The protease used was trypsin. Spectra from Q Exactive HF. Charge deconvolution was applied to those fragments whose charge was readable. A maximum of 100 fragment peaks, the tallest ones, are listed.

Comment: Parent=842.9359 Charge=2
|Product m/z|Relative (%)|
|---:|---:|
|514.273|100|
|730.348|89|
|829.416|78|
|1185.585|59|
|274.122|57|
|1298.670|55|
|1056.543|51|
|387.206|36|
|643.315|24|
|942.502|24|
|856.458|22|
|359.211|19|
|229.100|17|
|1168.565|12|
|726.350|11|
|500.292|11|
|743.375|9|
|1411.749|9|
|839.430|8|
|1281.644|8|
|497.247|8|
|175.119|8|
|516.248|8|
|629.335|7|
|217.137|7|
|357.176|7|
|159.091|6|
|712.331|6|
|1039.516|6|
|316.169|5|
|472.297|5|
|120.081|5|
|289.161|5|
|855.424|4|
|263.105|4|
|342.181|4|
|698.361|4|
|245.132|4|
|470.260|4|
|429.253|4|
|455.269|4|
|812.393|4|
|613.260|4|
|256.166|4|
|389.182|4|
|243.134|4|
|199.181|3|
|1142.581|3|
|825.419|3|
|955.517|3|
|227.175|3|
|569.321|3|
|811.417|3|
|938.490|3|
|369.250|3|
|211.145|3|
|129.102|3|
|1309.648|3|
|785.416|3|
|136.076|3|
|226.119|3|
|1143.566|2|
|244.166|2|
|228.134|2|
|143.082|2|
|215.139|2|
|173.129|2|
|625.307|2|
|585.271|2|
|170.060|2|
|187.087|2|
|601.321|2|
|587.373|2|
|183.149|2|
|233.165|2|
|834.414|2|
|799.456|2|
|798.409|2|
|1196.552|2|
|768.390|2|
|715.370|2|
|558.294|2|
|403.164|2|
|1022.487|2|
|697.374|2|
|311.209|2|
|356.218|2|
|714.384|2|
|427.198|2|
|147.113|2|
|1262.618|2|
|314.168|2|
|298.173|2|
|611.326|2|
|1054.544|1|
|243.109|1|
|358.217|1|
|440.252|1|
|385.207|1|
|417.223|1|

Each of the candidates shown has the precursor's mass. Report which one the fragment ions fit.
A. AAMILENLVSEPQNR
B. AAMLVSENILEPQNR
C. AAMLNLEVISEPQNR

Option: A; peptide: AAMILENLVSEPQNR. Looking at matched b and y ions, we get 19 for A, 10 for B and 14 for C.

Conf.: firm, 99%
Fragment matches: 514.273 [y4]; 730.348 [y6]; 829.416 [y7]; 1185.585 [y10]; 274.122 [b3]; 1298.670 [y11]; 1056.543 [y9]; 387.206 [b4]; 643.315 [y5]; 942.502 [y8]; 856.458 [b8]; 359.211 [a4]; 1168.565 [y10-NH3]; 726.350 [b7-NH3]; 500.292 [b5]; 743.375 [b7]; 1411.749 [y12]; 839.430 [b8-NH3]; 1281.644 [y11-NH3]; 497.247 [y4-NH3]; 175.119 [y1]; 629.335 [b6]; 217.137 [int MI-CO]; 357.176 [int LEN]; 712.331 [y6-H2O]; 1039.516 [y9-NH3]; 316.169 [int AMI]; 472.297 [a5]; 289.161 [y2]; 245.132 [int MI]; 470.260 [int ILEN]; 429.253 [int AMIL]; 812.393 [y7-NH3]; 243.134 [int LE]; 199.181 [int IL-CO]; 227.175 [int IL]; 226.119 [int PQ]; 228.134 [int NL]; 143.082 [b2]; 215.139 [int LE-CO]; 625.307 [y5-H2O]; 798.409 [y14-H2O 2+]; 697.374 [y12-H2O 2+]; 356.218 [int ILE]; 611.326 [b6-H2O]; 243.109 [int QN]; 358.217 [int MIL]; 417.223 [y3]